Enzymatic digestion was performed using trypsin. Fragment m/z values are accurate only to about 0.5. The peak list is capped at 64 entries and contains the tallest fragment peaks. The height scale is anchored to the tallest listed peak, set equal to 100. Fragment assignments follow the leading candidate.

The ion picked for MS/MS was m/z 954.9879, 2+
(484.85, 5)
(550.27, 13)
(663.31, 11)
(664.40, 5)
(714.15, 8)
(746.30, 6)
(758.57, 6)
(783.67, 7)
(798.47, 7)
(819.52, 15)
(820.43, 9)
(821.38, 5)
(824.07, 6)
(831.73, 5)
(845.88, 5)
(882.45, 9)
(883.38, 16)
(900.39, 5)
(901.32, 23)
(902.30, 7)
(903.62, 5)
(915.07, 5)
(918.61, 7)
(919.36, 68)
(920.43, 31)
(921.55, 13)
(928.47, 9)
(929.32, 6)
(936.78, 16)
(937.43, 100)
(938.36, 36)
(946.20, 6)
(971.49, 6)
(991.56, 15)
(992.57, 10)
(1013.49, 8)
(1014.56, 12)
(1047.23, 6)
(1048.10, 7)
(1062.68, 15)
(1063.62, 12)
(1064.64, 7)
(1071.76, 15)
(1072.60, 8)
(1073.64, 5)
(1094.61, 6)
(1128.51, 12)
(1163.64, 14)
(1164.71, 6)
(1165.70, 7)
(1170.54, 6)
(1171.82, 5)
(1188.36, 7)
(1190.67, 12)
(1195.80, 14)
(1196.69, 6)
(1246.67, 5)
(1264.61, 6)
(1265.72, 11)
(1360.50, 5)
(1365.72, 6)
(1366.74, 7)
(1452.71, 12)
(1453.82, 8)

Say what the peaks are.
y6 550.27
y7 663.31
y9 819.52
y11 991.56
y12 1062.68
y13 1163.64
y14 1264.61
y15 1365.72
y16 1452.71
y21++ 919.36
b9 746.30
y10-NH3 903.62
b11-H2O 900.39
b12-H2O 971.49
y7 isotope 664.40
y9 isotope 820.43
y11 isotope 992.57
y12 isotope 1063.62
y13 isotope 1164.71
y16 isotope 1453.82

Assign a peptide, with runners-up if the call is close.
ADGAAASTTTAATGVLGAGFAK
Conf.: 99%

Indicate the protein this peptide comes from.
Uncharacterized protein (CHLRE_03g145647v5, A0A2K3DVC5), residues 1401 to 1422.

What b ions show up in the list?
b9.

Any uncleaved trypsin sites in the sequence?
There are none.

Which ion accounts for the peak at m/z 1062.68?
Ion: y12. m/z: 1062.68. Corresponds to the last 12 residues (AATGVLGAGFAK), charge 1+.